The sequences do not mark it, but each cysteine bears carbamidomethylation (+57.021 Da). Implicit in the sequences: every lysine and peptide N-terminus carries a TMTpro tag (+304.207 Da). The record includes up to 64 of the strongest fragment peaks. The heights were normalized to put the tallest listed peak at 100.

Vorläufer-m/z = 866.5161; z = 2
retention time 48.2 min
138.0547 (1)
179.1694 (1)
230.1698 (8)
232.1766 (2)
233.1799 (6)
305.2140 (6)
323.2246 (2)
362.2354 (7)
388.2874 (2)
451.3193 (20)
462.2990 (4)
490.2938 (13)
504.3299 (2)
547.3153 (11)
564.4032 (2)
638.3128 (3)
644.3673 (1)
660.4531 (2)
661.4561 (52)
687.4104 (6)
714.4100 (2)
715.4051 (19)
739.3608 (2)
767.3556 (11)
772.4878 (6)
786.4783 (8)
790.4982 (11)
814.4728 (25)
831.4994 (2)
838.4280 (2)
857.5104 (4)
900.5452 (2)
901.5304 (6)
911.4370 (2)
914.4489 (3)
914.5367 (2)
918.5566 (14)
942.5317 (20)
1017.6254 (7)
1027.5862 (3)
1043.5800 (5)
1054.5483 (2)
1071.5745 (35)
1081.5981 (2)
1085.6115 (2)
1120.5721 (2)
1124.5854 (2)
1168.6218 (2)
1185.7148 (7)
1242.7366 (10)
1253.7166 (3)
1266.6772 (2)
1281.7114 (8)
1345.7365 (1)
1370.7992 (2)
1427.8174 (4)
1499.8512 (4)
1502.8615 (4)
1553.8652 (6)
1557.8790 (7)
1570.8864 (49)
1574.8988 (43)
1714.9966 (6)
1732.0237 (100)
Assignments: whole tag 305.2140; b1 362.2354; y1 451.3193; a2 462.2990; b2 490.2938; b3 547.3153; y2 564.4032; b4 644.3673; y3 661.4561; a5 687.4104; b5 715.4051; y4-H2O 772.4878; a6 786.4783; y4 790.4982; b6 814.4728; prec-H2O^2+ 857.5104; y5-H2O 900.5452; y5-NH3 901.5304; a7 914.5367; y5 918.5566; b7 942.5317; y6 1017.6254; a8 1043.5800; b8-NH3 1054.5483; b8 1071.5745; b9 1168.6218; y8 1185.7148; y9 1242.7366; a10 1253.7166; b10 1281.7114; y10 1370.7992; prec 1732.0237
Possible peptides:
1. GQGPAVQEPLK: 0.99
Mods: only the fixed ones
Theoretical neutral mass: 1731.0176 Da
Cleavages seen: 10 of 10
Protein: Microtubule-associated protein 6 (Map6, Q63560)
Location: 646-656
Species: Rattus norvegicus
Observed mass: 1731.018 Da

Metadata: Species: Rattus norvegicus. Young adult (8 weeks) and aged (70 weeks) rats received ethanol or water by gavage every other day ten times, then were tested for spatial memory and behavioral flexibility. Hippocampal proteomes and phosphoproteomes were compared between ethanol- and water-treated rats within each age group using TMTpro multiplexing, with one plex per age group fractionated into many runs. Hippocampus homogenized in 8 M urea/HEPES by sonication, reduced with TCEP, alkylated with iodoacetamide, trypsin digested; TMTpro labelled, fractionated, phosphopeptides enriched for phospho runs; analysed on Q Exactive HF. Recorded for this sample: material: hippocampus; time: aged (70 weeks old at start); tmt mix: ethanol gavage and water gavage rats; fraction: 24. Peptides were generated by digestion with trypsin. Acquired on Q Exactive HF.